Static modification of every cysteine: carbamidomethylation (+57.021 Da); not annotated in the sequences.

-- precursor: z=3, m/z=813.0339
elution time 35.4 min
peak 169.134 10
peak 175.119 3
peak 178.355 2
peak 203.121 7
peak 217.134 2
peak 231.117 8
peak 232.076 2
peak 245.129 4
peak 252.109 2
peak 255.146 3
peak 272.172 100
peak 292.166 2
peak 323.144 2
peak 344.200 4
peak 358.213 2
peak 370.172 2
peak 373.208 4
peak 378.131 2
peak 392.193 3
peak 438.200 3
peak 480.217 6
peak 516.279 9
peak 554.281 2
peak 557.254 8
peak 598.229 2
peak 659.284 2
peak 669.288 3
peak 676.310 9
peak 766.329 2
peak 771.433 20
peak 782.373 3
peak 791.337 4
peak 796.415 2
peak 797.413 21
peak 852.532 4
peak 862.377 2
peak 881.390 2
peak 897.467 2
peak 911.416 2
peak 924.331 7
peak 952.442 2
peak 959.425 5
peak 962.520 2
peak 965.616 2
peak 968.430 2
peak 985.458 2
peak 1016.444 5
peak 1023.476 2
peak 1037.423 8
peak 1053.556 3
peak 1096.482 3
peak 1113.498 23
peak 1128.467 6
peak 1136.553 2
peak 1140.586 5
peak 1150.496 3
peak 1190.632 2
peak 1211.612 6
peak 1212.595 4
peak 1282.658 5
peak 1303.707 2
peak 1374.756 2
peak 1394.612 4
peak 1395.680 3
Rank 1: YKDFDIEGCPVPGPADCPANSK
Confidence: 99%
Matched intensity: 27%
Bond coverage: 13 of 21
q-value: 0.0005
Peptide ends: one end was not made by the enzyme
Stretches of unproven order: Y1-K2, D3-D5, P10-V11, P18-K22
Peak identities:
- 292.166: b(2)+
- 370.172: int PANS
- 378.131: int DFD
- 438.200: int PGPAD
- 480.217: y(9)++
- 516.279: y(5)+
- 557.254: y(11)++
- 598.229: int PGPADC
- 659.284: y(6)-NH3+
- 669.288: b(5)+
- 676.310: y(6)+
- 782.373: b(6)+
- 791.337: y(7)+
- 862.377: y(8)+
- 881.390: b(16)++
- 911.416: b(7)+
- 959.425: y(9)+
- 968.430: b(8)+
- 1016.444: y(10)+
- 1096.482: y(11)-NH3+
- 1113.498: y(11)+
- 1128.467: b(9)+

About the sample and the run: The analysed material came from Arabidopsis thaliana. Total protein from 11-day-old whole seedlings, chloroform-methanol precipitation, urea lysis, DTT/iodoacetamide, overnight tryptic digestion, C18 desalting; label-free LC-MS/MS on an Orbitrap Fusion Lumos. Recorded for this sample: material: whole seedlings; time: 11 days old. The digesting enzyme was trypsin. Spectra from Orbitrap Fusion Lumos, fragmentation method HCD.